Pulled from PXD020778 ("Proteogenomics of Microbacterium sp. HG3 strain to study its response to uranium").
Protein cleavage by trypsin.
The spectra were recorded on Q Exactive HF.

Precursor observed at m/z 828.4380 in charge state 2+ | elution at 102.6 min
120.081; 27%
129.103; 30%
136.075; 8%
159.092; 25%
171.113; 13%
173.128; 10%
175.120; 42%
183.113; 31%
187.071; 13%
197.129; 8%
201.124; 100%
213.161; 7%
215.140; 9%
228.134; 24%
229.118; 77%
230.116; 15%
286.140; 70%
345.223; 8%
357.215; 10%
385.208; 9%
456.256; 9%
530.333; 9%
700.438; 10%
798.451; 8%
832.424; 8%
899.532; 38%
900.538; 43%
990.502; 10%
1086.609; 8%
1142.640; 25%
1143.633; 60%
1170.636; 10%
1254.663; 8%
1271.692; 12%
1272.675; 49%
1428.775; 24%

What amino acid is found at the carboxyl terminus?
R = arginine.

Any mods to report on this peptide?
None.

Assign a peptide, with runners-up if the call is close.
  VEGVEGWAQAVELLR	secure

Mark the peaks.
159.092: imm W, 171.113: int. AV, 175.120: y1, 187.071: int. EG, 201.124: a2, 229.118: b2, 286.140: b3, 357.215: a4, 385.208: b4, 530.333: y4, 700.438: y6, 899.532: y8, 900.538: y8 isotope, 1142.640: y10, 1254.663: y11-17, 1271.692: y11